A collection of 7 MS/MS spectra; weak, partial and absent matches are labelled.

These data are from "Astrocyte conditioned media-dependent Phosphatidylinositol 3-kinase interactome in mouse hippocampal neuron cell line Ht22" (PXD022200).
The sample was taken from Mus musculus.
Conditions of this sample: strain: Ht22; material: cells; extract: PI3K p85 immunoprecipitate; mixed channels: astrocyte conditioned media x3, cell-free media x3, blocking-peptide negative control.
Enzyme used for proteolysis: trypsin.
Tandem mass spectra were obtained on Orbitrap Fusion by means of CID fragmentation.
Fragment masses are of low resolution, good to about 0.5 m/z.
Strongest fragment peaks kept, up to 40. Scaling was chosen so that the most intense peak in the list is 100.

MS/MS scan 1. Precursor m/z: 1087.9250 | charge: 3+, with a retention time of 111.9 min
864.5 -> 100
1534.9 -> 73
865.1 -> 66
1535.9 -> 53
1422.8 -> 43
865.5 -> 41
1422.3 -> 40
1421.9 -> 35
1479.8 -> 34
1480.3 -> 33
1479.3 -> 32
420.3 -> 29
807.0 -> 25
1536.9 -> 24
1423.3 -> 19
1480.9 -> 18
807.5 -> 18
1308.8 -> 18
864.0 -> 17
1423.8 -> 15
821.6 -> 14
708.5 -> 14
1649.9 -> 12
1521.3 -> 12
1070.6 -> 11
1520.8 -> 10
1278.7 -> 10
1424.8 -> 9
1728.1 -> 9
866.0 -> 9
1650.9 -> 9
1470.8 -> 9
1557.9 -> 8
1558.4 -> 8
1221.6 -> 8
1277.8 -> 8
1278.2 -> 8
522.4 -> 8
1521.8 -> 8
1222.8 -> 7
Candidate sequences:
  (itraq8)-N(deam)GFIQSLK(itraq8)DDPSQSTNVLGEAK(itraq8) (70%)
  (itraq8)-NGFIQ(deam)SLK(itraq8)DDPSQSTNVLGEAK(itraq8) (10%)
Species: Staphylococcus aureus
Annotation (top candidate):
864.5 -> 100 "b10++"
1534.9 -> 73 "y12"
865.1 -> 66 "unknown"
1535.9 -> 53 "y12 isotope"
1422.8 -> 43 "unknown"
865.5 -> 41 "unknown"
1422.3 -> 40 "unknown"
1421.9 -> 35 "y21++"
1479.8 -> 34 "unknown"
1480.3 -> 33 "unknown"
1479.3 -> 32 "unknown"
420.3 -> 29 "b1"
807.0 -> 25 "b9++"
1536.9 -> 24 "unknown"
1423.3 -> 19 "unknown"
1480.9 -> 18 "unknown"
807.5 -> 18 "unknown"
1308.8 -> 18 "unknown"
864.0 -> 17 "unknown"
1423.8 -> 15 "unknown"
821.6 -> 14 "y5"
708.5 -> 14 "y4"
1649.9 -> 12 "y13"
1521.3 -> 12 "unknown"
1070.6 -> 11 "unknown"
1520.8 -> 10 "unknown"
1278.7 -> 10 "unknown"
1424.8 -> 9 "unknown"
1728.1 -> 9 "b10"
866.0 -> 9 "unknown"
1650.9 -> 9 "y13 isotope"
1470.8 -> 9 "unknown"
1557.9 -> 8 "unknown"
1558.4 -> 8 "unknown"
1221.6 -> 8 "unknown"
1277.8 -> 8 "b18++"
1278.2 -> 8 "unknown"
522.4 -> 8 "y2"
1521.8 -> 8 "unknown"
1222.8 -> 7 "y9"

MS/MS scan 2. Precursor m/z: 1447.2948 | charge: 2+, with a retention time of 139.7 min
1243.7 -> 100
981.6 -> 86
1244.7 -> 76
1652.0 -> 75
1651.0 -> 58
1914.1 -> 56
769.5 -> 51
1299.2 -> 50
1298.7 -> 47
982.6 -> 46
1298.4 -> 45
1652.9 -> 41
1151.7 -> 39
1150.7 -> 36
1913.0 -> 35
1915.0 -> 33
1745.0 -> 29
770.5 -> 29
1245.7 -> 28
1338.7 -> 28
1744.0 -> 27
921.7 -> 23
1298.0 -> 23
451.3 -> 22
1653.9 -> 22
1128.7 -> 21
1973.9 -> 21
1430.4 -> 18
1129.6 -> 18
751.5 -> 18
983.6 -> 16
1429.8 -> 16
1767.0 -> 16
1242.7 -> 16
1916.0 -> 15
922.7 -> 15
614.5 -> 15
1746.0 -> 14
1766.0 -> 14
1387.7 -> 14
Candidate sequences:
  (itraq8)-IITHPN(deam)FN(deam)GNTLDNDIMLIK(itraq8) (85%)
Species: Sus scrofa | Order not fixed by the main ion series: I1-H4, P5-N6, G9-D13, N14-D15, I16-I19
Annotation:
1243.7 -> 100 "b8"
981.6 -> 86 "b6"
1244.7 -> 76 "b8 isotope"
1652.0 -> 75 "unknown"
1651.0 -> 58 "y12"
1914.1 -> 56 "unknown"
769.5 -> 51 "b4"
1299.2 -> 50 "unknown"
1298.7 -> 47 "unknown"
982.6 -> 46 "b6 isotope"
1298.4 -> 45 "unknown"
1652.9 -> 41 "unknown"
1151.7 -> 39 "unknown"
1150.7 -> 36 "y7"
1913.0 -> 35 "y14"
1915.0 -> 33 "unknown"
1745.0 -> 29 "b13 isotope"
770.5 -> 29 "b4 isotope"
1245.7 -> 28 "unknown"
1338.7 -> 28 "unknown"
1744.0 -> 27 "b13"
921.7 -> 23 "y5"
1298.0 -> 23 "unknown"
451.3 -> 22 "y1"
1653.9 -> 22 "unknown"
1128.7 -> 21 "b7"
1973.9 -> 21 "unknown"
1430.4 -> 18 "unknown"
1129.6 -> 18 "b7 isotope"
751.5 -> 18 "b4-H2O"
983.6 -> 16 "unknown"
1429.8 -> 16 "unknown"
1767.0 -> 16 "y13 isotope"
1242.7 -> 16 "unknown"
1916.0 -> 15 "unknown"
922.7 -> 15 "y5 isotope"
614.5 -> 15 "b3-H2O"
1746.0 -> 14 "unknown"
1766.0 -> 14 "y13"
1387.7 -> 14 "unknown"

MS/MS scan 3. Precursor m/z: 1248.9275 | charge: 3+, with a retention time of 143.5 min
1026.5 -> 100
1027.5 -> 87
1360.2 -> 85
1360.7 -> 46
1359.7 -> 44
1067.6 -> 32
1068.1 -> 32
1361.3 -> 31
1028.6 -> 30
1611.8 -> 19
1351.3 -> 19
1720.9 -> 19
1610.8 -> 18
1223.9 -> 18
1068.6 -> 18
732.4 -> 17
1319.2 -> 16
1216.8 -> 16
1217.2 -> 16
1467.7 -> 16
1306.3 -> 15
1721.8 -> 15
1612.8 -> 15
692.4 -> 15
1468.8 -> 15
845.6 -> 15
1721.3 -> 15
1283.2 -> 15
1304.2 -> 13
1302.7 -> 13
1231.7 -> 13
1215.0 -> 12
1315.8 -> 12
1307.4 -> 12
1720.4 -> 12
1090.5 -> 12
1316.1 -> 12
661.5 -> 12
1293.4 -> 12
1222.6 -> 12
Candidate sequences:
  (itraq8)-GSLVALGFSDGQEARPEDIGWLN(deam)GYN(deam)ETTGER (70%)
  (itraq8)-GSLVALGFSDGQ(deam)EARPEDIGWLN(deam)GYNETTGER (20%)
Species: Mus musculus
Annotation (top candidate):
1026.5 -> 100 "unknown"
1027.5 -> 87 "unknown"
1360.2 -> 85 "unknown"
1360.7 -> 46 "unknown"
1359.7 -> 44 "b23++"
1067.6 -> 32 "b18++"
1068.1 -> 32 "unknown"
1361.3 -> 31 "unknown"
1028.6 -> 30 "unknown"
1611.8 -> 19 "y14"
1351.3 -> 19 "unknown"
1720.9 -> 19 "unknown"
1610.8 -> 18 "unknown"
1223.9 -> 18 "unknown"
1068.6 -> 18 "unknown"
732.4 -> 17 "b5"
1319.2 -> 16 "unknown"
1216.8 -> 16 "unknown"
1217.2 -> 16 "unknown"
1467.7 -> 16 "unknown"
1306.3 -> 15 "unknown"
1721.8 -> 15 "unknown"
1612.8 -> 15 "y14 isotope"
692.4 -> 15 "y6"
1468.8 -> 15 "unknown"
845.6 -> 15 "b6"
1721.3 -> 15 "b30++"
1283.2 -> 15 "unknown"
1304.2 -> 13 "unknown"
1302.7 -> 13 "unknown"
1231.7 -> 13 "unknown"
1215.0 -> 12 "unknown"
1315.8 -> 12 "unknown"
1307.4 -> 12 "unknown"
1720.4 -> 12 "unknown"
1090.5 -> 12 "y19++"
1316.1 -> 12 "unknown"
661.5 -> 12 "b4"
1293.4 -> 12 "b22-H2O++"
1222.6 -> 12 "unknown"

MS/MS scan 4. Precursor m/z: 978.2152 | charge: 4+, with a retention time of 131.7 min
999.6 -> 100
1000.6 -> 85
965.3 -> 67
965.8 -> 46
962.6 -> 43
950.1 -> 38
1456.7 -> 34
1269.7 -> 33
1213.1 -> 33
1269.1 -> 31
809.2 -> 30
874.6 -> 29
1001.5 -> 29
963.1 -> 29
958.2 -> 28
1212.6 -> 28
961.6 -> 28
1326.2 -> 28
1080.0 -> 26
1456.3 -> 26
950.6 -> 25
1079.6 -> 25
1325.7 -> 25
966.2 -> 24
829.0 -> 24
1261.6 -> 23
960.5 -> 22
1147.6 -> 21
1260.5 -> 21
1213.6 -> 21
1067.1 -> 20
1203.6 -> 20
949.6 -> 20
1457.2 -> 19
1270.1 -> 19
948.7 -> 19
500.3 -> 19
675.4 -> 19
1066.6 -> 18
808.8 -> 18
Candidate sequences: no confident match

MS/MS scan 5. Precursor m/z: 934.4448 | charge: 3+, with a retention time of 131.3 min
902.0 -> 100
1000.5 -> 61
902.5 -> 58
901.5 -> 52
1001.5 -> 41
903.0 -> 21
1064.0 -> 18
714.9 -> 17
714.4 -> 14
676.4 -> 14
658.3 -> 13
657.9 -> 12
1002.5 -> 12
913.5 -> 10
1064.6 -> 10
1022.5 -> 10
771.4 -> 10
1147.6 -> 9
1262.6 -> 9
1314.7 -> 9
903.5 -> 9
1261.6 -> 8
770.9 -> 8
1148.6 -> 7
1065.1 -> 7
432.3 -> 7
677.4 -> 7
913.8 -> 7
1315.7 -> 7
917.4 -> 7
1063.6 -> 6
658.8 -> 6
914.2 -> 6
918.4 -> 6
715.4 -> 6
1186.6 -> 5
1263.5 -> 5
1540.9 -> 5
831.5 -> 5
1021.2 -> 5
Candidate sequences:
  (itraq8)-EQQNAFYEILNM(ox)PNLN(deam)EEQR (55%)
  (itraq8)-EQQNAFYEILNM(ox)PNLNEEQ(deam)R (15%)
  (itraq8)-EQQNAFYEILNM(ox)PN(deam)LNEEQR (15%)
Species: Staphylococcus aureus
Annotation (top candidate):
902.0 -> 100 "unknown"
1000.5 -> 61 "y8"
902.5 -> 58 "unknown"
901.5 -> 52 "b12++"
1001.5 -> 41 "y8 isotope"
903.0 -> 21 "unknown"
1064.0 -> 18 "unknown"
714.9 -> 17 "unknown"
714.4 -> 14 "b9++"
676.4 -> 14 "y5"
658.3 -> 13 "y5-H2O"
657.9 -> 12 "b8++"
1002.5 -> 12 "unknown"
913.5 -> 10 "unknown"
1064.6 -> 10 "unknown"
1022.5 -> 10 "b6"
771.4 -> 10 "unknown"
1147.6 -> 9 "y9"
1262.6 -> 9 "unknown"
1314.7 -> 9 "b8"
903.5 -> 9 "y7"
1261.6 -> 8 "y10"
770.9 -> 8 "b10++"
1148.6 -> 7 "y9 isotope"
1065.1 -> 7 "unknown"
432.3 -> 7 "y3"
677.4 -> 7 "y5 isotope"
913.8 -> 7 "unknown"
1315.7 -> 7 "b8 isotope"
917.4 -> 7 "unknown"
1063.6 -> 6 "b15++"
658.8 -> 6 "unknown"
914.2 -> 6 "unknown"
918.4 -> 6 "unknown"
715.4 -> 6 "unknown"
1186.6 -> 5 "unknown"
1263.5 -> 5 "unknown"
1540.9 -> 5 "b10"
831.5 -> 5 "unknown"
1021.2 -> 5 "unknown"

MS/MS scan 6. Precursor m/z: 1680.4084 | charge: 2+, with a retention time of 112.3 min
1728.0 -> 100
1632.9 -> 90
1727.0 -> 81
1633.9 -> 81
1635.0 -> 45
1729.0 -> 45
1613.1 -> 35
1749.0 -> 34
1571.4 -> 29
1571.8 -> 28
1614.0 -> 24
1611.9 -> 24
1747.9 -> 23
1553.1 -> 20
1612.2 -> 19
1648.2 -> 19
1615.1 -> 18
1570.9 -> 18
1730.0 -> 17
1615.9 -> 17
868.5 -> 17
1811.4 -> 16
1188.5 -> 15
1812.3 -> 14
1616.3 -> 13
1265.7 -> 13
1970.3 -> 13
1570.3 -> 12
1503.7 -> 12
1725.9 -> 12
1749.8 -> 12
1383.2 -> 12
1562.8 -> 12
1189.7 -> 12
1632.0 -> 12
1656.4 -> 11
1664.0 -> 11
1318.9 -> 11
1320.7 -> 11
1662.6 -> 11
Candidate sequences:
  (itraq8)-N(deam)GFIQSLK(itraq8)DDPSQSANVLGEAQK(itraq8) (20%)
  (itraq8)-NGFIQSLK(itraq8)DDPSQSANVLGEAQK(itraq8) at M+1 (20%)
  (itraq8)-NGFIQ(deam)SLK(itraq8)DDPSQSANVLGEAQK(itraq8) (5%)
Annotation (top candidate):
1728.0 -> 100 "b10"
1632.9 -> 90 "y13"
1727.0 -> 81 "unknown"
1633.9 -> 81 "y13 isotope"
1635.0 -> 45 "unknown"
1729.0 -> 45 "b10 isotope"
1613.1 -> 35 "b9"
1749.0 -> 34 "unknown"
1571.4 -> 29 "unknown"
1571.8 -> 28 "unknown"
1614.0 -> 24 "b9 isotope"
1611.9 -> 24 "unknown"
1747.9 -> 23 "y14"
1553.1 -> 20 "unknown"
1612.2 -> 19 "unknown"
1648.2 -> 19 "unknown"
1615.1 -> 18 "unknown"
1570.9 -> 18 "unknown"
1730.0 -> 17 "unknown"
1615.9 -> 17 "unknown"
868.5 -> 17 "unknown"
1811.4 -> 16 "unknown"
1188.5 -> 15 "unknown"
1812.3 -> 14 "unknown"
1616.3 -> 13 "unknown"
1265.7 -> 13 "unknown"
1970.3 -> 13 "unknown"
1570.3 -> 12 "unknown"
1503.7 -> 12 "unknown"
1725.9 -> 12 "unknown"
1749.8 -> 12 "unknown"
1383.2 -> 12 "unknown"
1562.8 -> 12 "unknown"
1189.7 -> 12 "unknown"
1632.0 -> 12 "unknown"
1656.4 -> 11 "unknown"
1664.0 -> 11 "unknown"
1318.9 -> 11 "unknown"
1320.7 -> 11 "y10"
1662.6 -> 11 "unknown"

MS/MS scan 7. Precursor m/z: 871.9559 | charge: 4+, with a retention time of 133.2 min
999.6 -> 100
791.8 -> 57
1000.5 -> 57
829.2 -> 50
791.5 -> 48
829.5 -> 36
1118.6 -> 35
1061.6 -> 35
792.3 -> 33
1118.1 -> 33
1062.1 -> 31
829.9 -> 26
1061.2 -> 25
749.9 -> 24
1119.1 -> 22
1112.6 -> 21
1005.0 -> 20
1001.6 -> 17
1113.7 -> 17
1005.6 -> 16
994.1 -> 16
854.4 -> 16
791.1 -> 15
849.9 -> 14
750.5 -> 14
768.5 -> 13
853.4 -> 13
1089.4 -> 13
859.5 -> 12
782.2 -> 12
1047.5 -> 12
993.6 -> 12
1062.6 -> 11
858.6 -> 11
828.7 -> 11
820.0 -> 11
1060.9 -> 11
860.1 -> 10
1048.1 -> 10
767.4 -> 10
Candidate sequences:
  (itraq8)-FN(deam)K(itraq8)EQQN(deam)AFYEILHLPNLNEEQR (10%)
  (itraq8)-FNK(itraq8)EQQ(deam)N(deam)AFYEILHLPNLNEEQR (10%)
  (itraq8)-FNK(itraq8)EQ(deam)QN(deam)AFYEILHLPNLNEEQR (10%)
  (itraq8)-FN(deam)K(itraq8)EQQNAFYEILHLPNLNEEQR at M+1 (5%)
Annotation (top candidate):
999.6 -> 100 "y8 or b3"
791.8 -> 57 "unknown"
1000.5 -> 57 "unknown"
829.2 -> 50 "unknown"
791.5 -> 48 "unknown"
829.5 -> 36 "y20+++ or b15+++"
1118.6 -> 35 "b13++"
1061.6 -> 35 "unknown"
792.3 -> 33 "unknown"
1118.1 -> 33 "unknown"
1062.1 -> 31 "b12++"
829.9 -> 26 "unknown"
1061.2 -> 25 "unknown"
749.9 -> 24 "unknown"
1119.1 -> 22 "unknown"
1112.6 -> 21 "y9"
1005.0 -> 20 "unknown"
1001.6 -> 17 "unknown"
1113.7 -> 17 "y9 isotope"
1005.6 -> 16 "b11++"
994.1 -> 16 "unknown"
854.4 -> 16 "unknown"
791.1 -> 15 "unknown"
849.9 -> 14 "unknown"
750.5 -> 14 "b7++"
768.5 -> 13 "unknown"
853.4 -> 13 "unknown"
1089.4 -> 13 "unknown"
859.5 -> 12 "b9++"
782.2 -> 12 "unknown"
1047.5 -> 12 "unknown"
993.6 -> 12 "y16++"
1062.6 -> 11 "unknown"
858.6 -> 11 "unknown"
828.7 -> 11 "unknown"
820.0 -> 11 "unknown"
1060.9 -> 11 "unknown"
860.1 -> 10 "unknown"
1048.1 -> 10 "unknown"
767.4 -> 10 "unknown"